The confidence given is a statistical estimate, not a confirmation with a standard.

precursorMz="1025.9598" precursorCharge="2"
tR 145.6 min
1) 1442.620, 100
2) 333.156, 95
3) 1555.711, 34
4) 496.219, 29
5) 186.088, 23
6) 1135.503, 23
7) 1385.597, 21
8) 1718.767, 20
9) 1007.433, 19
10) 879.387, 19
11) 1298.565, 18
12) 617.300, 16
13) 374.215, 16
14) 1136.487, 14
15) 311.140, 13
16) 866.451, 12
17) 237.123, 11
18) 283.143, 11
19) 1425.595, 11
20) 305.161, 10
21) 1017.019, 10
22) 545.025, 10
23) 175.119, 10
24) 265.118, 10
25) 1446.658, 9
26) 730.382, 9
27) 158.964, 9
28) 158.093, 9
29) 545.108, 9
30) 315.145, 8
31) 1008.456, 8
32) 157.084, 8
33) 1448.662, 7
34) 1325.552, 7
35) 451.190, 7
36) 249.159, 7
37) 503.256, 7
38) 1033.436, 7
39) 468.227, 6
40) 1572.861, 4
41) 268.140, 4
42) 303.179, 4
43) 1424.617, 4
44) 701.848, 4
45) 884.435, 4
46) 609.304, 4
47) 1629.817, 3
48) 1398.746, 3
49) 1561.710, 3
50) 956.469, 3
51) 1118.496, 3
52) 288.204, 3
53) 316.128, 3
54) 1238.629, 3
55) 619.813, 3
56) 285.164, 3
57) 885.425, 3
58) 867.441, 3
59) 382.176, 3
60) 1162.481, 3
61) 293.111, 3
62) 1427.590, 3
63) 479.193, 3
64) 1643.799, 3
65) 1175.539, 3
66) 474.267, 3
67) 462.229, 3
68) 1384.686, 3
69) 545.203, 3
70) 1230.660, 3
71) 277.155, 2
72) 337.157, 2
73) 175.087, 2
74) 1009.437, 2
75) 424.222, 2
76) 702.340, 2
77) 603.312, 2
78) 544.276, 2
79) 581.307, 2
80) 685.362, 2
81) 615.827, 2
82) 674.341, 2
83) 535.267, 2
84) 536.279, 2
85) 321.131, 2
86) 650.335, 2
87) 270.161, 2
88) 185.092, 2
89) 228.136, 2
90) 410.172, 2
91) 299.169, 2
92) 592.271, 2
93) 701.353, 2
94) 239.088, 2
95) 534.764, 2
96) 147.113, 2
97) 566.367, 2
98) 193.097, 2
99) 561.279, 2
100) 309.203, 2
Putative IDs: {"NAFYIGSYQQC[+45.9877]INEAQR": 0.99}
Elemental formula: C88H131N25O28S2 | Precursor mass error: +0.7 ppm | Cleavages seen: 15 of 16 | Species: Homo sapiens | Observed mass: 2049.905 Da | Residues the ladder does not order: N1-A2
Fragment annotation: 158.09 -> a2 | 175.12 -> y1 | 186.09 -> b2 | 228.14 -> internal IN | 249.16 -> internal YI-CO | 277.16 -> internal YI | 283.14 -> internal FY-CO | 303.18 -> y2 | 305.16 -> a3 | 311.14 -> internal FY | 315.15 -> b3-H2O | 316.13 -> b3-NH3 | 333.16 -> b3 | 374.22 -> y3 | 382.18 -> internal AFY | 424.22 -> internal FYI | 468.23 -> a4 | 479.19 -> b4-NH3 | 496.22 -> b4 | 503.26 -> y4 | 581.31 -> a5 | 592.27 -> b5-NH3 | 609.30 -> b5 | 617.30 -> y5 | 730.38 -> y6 | 879.39 -> y7 | 1007.43 -> y8 | 1135.50 -> y9 | 1298.57 -> y10 | 1385.60 -> y11 | 1424.62 -> y12-H2O | 1425.60 -> y12-NH3 | 1442.62 -> y12 | 1555.71 -> y13 | 1718.77 -> y14

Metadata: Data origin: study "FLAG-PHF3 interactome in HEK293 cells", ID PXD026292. The biological material was derived from Homo sapiens. The study identifies PHF3 as a reader of the phosphorylated RNA polymerase II C-terminal domain and a regulator of transcription and mRNA stability. This dataset maps the PHF3 interactome: FLAG-tagged PHF3 was transiently expressed in HEK293T cells and immunoprecipitated with anti-FLAG beads, with empty-vector immunoprecipitations as controls, across several independent experiments. Sample conditions: strain: HEK293T; material: cells (anti-FLAG immunoprecipitate); time: 48 h after transfection. Digestion enzyme: trypsin. Which instrument and fragmentation? Q Exactive and HCD.